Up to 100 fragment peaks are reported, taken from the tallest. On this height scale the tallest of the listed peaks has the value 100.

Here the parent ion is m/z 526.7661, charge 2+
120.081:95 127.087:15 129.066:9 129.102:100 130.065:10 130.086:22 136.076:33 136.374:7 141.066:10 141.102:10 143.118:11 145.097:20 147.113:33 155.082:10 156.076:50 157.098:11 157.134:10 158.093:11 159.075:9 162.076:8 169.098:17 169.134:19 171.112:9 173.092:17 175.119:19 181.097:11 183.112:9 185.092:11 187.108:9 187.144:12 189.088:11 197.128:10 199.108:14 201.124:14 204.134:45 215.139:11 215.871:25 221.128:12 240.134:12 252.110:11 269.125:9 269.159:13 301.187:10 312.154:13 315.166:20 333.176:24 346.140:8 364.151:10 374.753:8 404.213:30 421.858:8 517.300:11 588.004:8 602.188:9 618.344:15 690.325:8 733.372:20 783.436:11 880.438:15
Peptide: ATFDTLAEGK (near certain)
Modifications: none
Chemical formula: C46H73N11O17
Bonds covered: 8 of 9
Neutral mass: 1051.518 Da
Peak assignments: 120.081 = imm. F | 129.102 = y1-H2O | 130.086 = y1-NH3 | 145.097 = a2 | 147.113 = y1 | 155.082 = b2-H2O | 173.092 = b2 | 187.108 = y2-NH3 | 204.134 = y2 | 315.166 = y3-H2O | 333.176 = y3 | 346.140 = TFD-H2O internal | 364.151 = TFD internal | 404.213 = y4 | 517.300 = y5 | 618.344 = y6 | 733.372 = y7 | 880.438 = y8

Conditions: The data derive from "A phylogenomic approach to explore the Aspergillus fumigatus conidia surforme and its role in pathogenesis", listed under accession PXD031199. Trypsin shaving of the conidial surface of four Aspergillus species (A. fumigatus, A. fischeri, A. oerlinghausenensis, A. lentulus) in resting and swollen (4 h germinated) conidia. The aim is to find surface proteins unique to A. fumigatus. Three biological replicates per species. Recorded for this sample: material: conidial surface peptides (trypsin shaving); medium: potato dextrose agar. Proteins were digested with trypsin. Instrument | Q Exactive HF.